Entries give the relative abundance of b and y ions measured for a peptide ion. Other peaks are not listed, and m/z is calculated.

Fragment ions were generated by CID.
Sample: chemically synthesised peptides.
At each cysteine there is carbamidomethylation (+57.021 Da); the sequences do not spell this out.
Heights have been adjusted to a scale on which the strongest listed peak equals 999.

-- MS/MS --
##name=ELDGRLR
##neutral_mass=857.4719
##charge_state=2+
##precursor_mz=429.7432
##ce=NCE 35
| m/z | intensidade | atribuição |
| :-: | :-: | :-: |
| 175.119 | 122 | y1 |
| 243.134 | 193 | b2 |
| 251.166 | 999 | y4++ |
| 286.145 | 18 | b5++ |
| 288.203 | 95 | y2 |
| 308.680 | 138 | y5++ |
| 342.687 | 50 | b6++ |
| 358.161 | 27 | b3 |
| 365.222 | 281 | y6++ |
| 415.182 | 55 | b4 |
| 444.304 | 3 | y3 |
| 501.326 | 34 | y4 |
| 571.283 | 30 | b5 |
| 616.353 | 120 | y5 |
| 684.367 | 66 | b6 |
| 729.437 | 14 | y6 |

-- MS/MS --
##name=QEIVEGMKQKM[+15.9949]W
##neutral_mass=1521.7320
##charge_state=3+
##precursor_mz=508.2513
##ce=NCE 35
| m/z | intensidade | atribuição |
| :-: | :-: | :-: |
| 205.097 | 61 | y1 |
| 258.108 | 24 | b2 |
| 352.133 | 50 | y2 |
| 368.694 | 33 | y5++ |
| 371.193 | 13 | b3 |
| 434.214 | 59 | y6++ |
| 458.234 | 5 | b8++ |
| 462.725 | 759 | y7++ |
| 470.261 | 25 | b4 |
| 480.228 | 46 | y3 |
| 522.263 | 1 | b9++ |
| 527.246 | 999 | y8++ |
| 576.781 | 622 | y9++ |
| 586.311 | 10 | b10++ |
| 599.304 | 16 | b5 |
| 608.286 | 35 | y4 |
| 633.323 | 511 | y10++ |
| 656.325 | 29 | b6 |
| 659.828 | 71 | b11++ |
| 736.381 | 8 | y5 |
| 787.365 | 13 | b7 |
| 867.422 | 1 | y6 |
| 915.460 | 4 | b8 |
| 924.443 | 3 | y7 |

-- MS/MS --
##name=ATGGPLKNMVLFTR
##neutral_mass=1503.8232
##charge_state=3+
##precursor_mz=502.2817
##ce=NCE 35
| m/z | intensidade | atribuição |
| :-: | :-: | :-: |
| 173.092 | 34 | b2 |
| 175.119 | 7 | y1 |
| 212.121 | 11 | y3++ |
| 230.114 | 1 | b3 |
| 268.663 | 99 | y4++ |
| 276.167 | 53 | y2 |
| 287.135 | 20 | b4 |
| 313.187 | 3 | b7++ |
| 318.197 | 41 | y5++ |
| 370.208 | 4 | b8++ |
| 383.718 | 8 | y6++ |
| 384.188 | 3 | b5 |
| 423.235 | 468 | y3 |
| 435.729 | 226 | b9++ |
| 440.739 | 19 | y7++ |
| 485.263 | 989 | b10++ |
| 497.272 | 15 | b6 |
| 536.319 | 999 | y4 |
| 541.805 | 261 | b11++ |
| 561.329 | 5 | y9++ |
| 609.855 | 78 | y10++ |
| 615.339 | 47 | b12++ |
| 625.367 | 36 | b7 |
| 635.388 | 180 | y5 |
| 638.366 | 27 | y11++ |
| 666.876 | 408 | y12++ |
| 717.400 | 6 | y13++ |
| 739.410 | 26 | b8 |
| 766.428 | 6 | y6 |
| 870.450 | 97 | b9 |
| 880.471 | 2 | y7 |
| 969.519 | 56 | b10 |
| 1082.603 | 2 | b11 |

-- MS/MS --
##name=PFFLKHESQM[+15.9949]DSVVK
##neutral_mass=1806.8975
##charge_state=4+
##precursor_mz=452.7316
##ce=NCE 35
| m/z | intensidade | atribuição |
| :-: | :-: | :-: |
| 147.113 | 69 | y1 |
| 173.128 | 24 | y3++ |
| 245.128 | 85 | b2 |
| 246.181 | 139 | y2 |
| 274.158 | 3 | y5++ |
| 300.497 | 20 | b7+++ |
| 317.192 | 13 | b5++ |
| 329.508 | 76 | b8+++ |
| 345.250 | 286 | y3 |
| 347.676 | 85 | y6++ |
| 372.194 | 110 | b9+++ |
| 385.721 | 59 | b6++ |
| 392.197 | 43 | b3 |
| 392.517 | 43 | y10+++ |
| 411.705 | 62 | y7++ |
| 421.206 | 310 | b10+++ |
| 432.282 | 999 | y4 |
| 435.215 | 44 | y11+++ |
| 459.548 | 60 | b11+++ |
| 488.559 | 374 | b12+++ |
| 493.758 | 70 | b8++ |
| 505.281 | 43 | b4 |
| 519.742 | 9 | y9++ |
| 521.582 | 169 | b13+++ |
| 521.933 | 262 | y13+++ |
| 547.309 | 350 | y5 |
| 554.605 | 23 | b14+++ |
| 557.788 | 225 | b9++ |
| 570.956 | 241 | y14+++ |
| 631.305 | 58 | b10++ |
| 633.376 | 23 | b5 |
| 688.819 | 54 | b11++ |
| 694.344 | 145 | y6 |
| 708.861 | 3 | y12++ |
| 732.335 | 97 | b12++ |
| 770.435 | 2 | b6 |
| 781.869 | 204 | b13++ |
| 782.395 | 204 | y13++ |
| 822.403 | 2 | y7 |
| 831.403 | 2 | b14++ |
| 899.477 | 2 | b7 |

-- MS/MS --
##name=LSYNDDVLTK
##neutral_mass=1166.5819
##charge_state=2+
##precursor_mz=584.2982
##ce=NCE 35
| m/z | intensidade | atribuição |
| :-: | :-: | :-: |
| 201.123 | 161 | b2 |
| 248.160 | 118 | y2 |
| 288.174 | 1 | y5++ |
| 345.687 | 5 | y6++ |
| 361.245 | 164 | y3 |
| 364.187 | 13 | b3 |
| 402.709 | 2 | y7++ |
| 460.313 | 103 | y4 |
| 478.230 | 52 | b4 |
| 484.240 | 665 | y8++ |
| 527.756 | 108 | y9++ |
| 575.340 | 746 | y5 |
| 593.257 | 44 | b5 |
| 690.367 | 292 | y6 |
| 708.284 | 36 | b6 |
| 804.410 | 534 | y7 |
| 807.352 | 40 | b7 |
| 920.436 | 55 | b8 |
| 967.473 | 999 | y8 |
| 1021.484 | 32 | b9 |
| 1054.505 | 300 | y9 |

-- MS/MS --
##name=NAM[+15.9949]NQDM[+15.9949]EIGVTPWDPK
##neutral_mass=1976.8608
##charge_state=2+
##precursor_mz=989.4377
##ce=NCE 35
| m/z | intensidade | atribuição |
| :-: | :-: | :-: |
| 333.123 | 15 | b3 |
| 359.193 | 56 | y3 |
| 447.166 | 19 | b4 |
| 450.235 | 3 | y8++ |
| 545.272 | 27 | y4 |
| 571.298 | 3 | y10++ |
| 575.224 | 74 | b5 |
| 642.325 | 897 | y5 |
| 690.251 | 40 | b6 |
| 702.329 | 2 | y12++ |
| 743.372 | 999 | y6 |
| 766.359 | 4 | y13++ |
| 823.380 | 9 | y14++ |
| 837.287 | 18 | b7 |
| 842.441 | 58 | y7 |
| 896.898 | 92 | y15++ |
| 899.462 | 688 | y8 |
| 932.416 | 40 | y16++ |
| 966.329 | 72 | b8 |
| 1012.546 | 117 | y9 |
| 1079.413 | 311 | b9 |
| 1136.435 | 34 | b10 |
| 1141.589 | 52 | y10 |
| 1235.503 | 554 | b11 |
| 1288.624 | 75 | y11 |
| 1336.551 | 479 | b12 |
| 1403.651 | 105 | y12 |
| 1433.604 | 5 | b13 |
| 1531.710 | 31 | y13 |
| 1619.683 | 74 | b14 |
| 1645.753 | 68 | y14 |
| 1734.710 | 471 | b15 |
| 1792.788 | 1 | y15 |
| 1831.763 | 2 | b16 |

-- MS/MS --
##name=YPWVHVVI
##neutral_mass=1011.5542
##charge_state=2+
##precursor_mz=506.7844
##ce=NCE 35
| m/z | intensidade | atribuição |
| :-: | :-: | :-: |
| 231.170 | 42 | y2 |
| 234.152 | 14 | y4++ |
| 261.123 | 18 | b2 |
| 330.239 | 7 | y3 |
| 342.169 | 15 | b5++ |
| 376.726 | 35 | y6++ |
| 391.703 | 138 | b6++ |
| 425.253 | 80 | y7++ |
| 441.237 | 999 | b7++ |
| 447.203 | 10 | b3 |
| 467.298 | 19 | y4 |
| 546.271 | 10 | b4 |
| 566.366 | 10 | y5 |
| 683.330 | 36 | b5 |
| 752.445 | 40 | y6 |
| 782.398 | 136 | b6 |
| 849.498 | 13 | y7 |
| 881.467 | 69 | b7 |

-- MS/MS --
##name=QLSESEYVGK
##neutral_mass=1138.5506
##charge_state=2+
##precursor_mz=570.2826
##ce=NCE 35
| m/z | intensidade | atribuição |
| :-: | :-: | :-: |
| 204.134 | 493 | y2 |
| 242.150 | 135 | b2 |
| 298.158 | 1 | y5++ |
| 303.203 | 249 | y3 |
| 329.182 | 31 | b3 |
| 341.674 | 8 | y6++ |
| 406.195 | 7 | y7++ |
| 449.711 | 436 | y8++ |
| 458.225 | 23 | b4 |
| 466.266 | 446 | y4 |
| 506.253 | 18 | y9++ |
| 545.257 | 16 | b5 |
| 595.309 | 292 | y5 |
| 674.299 | 19 | b6 |
| 682.341 | 999 | y6 |
| 811.383 | 229 | y7 |
| 837.362 | 16 | b7 |
| 898.415 | 800 | y8 |
| 936.431 | 64 | b8 |
| 993.452 | 18 | b9 |
| 1011.499 | 23 | y9 |

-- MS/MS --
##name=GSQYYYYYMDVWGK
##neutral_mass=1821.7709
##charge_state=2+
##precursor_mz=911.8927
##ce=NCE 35
| m/z | intensidade | atribuição |
| :-: | :-: | :-: |
| 273.119 | 16 | b3 |
| 390.214 | 257 | y3 |
| 436.183 | 107 | b4 |
| 489.282 | 100 | y4 |
| 531.242 | 1 | y8++ |
| 599.246 | 216 | b5 |
| 604.309 | 314 | y5 |
| 694.305 | 6 | y10++ |
| 735.349 | 337 | y6 |
| 762.309 | 265 | b6 |
| 775.837 | 12 | y11++ |
| 839.866 | 139 | y12++ |
| 883.382 | 28 | y13++ |
| 898.413 | 517 | y7 |
| 925.373 | 103 | b7 |
| 1061.476 | 851 | y8 |
| 1088.436 | 163 | b8 |
| 1219.476 | 194 | b9 |
| 1224.539 | 999 | y9 |
| 1334.503 | 84 | b10 |
| 1387.603 | 491 | y10 |
| 1433.572 | 299 | b11 |
| 1550.666 | 209 | y11 |
| 1619.651 | 253 | b12 |
| 1676.673 | 34 | b13 |
| 1678.725 | 3 | y12 |

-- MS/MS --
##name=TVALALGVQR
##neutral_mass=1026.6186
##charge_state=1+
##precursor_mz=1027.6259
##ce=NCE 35
| m/z | intensidade | atribuição |
| :-: | :-: | :-: |
| 303.178 | 71 | y2 |
| 385.245 | 229 | b4 |
| 402.246 | 106 | y3 |
| 456.282 | 422 | b5 |
| 459.267 | 227 | y4 |
| 569.366 | 227 | b6 |
| 572.352 | 253 | y5 |
| 626.387 | 999 | b7 |
| 643.389 | 360 | y6 |
| 725.456 | 293 | b8 |
| 756.473 | 175 | y7 |
| 827.510 | 468 | y8 |
| 853.514 | 137 | b9 |
| 926.578 | 302 | y9 |